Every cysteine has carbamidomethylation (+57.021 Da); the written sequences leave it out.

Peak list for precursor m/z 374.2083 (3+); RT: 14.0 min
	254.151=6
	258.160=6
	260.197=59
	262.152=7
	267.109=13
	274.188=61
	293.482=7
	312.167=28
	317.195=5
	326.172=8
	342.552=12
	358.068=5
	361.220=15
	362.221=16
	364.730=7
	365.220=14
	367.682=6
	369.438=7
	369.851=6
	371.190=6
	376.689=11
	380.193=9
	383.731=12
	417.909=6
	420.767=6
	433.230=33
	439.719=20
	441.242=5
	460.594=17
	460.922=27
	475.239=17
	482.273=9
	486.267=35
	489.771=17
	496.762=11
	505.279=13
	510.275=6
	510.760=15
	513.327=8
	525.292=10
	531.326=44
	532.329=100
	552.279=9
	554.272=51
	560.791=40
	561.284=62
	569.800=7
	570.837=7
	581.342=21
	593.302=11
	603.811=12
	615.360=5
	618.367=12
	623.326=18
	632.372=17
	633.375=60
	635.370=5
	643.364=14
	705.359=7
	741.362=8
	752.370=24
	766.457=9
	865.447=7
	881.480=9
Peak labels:
274.188	y2
486.267	y4
623.326	y5
312.167	y5(2+)
752.370	y6
376.689	y6(2+)
865.447	y7
433.230	y7(2+)
489.771	y8(2+)
525.292	y9(2+)
367.682	y6-H2O(2+)
380.193	int. IEH
Leading candidate: AAIIEHPDVR
Confidence: 99%
Matched intensity: 23%
Bond coverage: 7 of 9
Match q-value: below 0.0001
Measured neutral mass: 1119.603 Da

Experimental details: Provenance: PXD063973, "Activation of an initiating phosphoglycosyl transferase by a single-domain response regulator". Organism: Myxococcus xanthus DK 1622. Sample details: strain: DK1622 background; material: cells. Protein cleavage by trypsin. These are HCD spectra acquired on Orbitrap Exploris 480.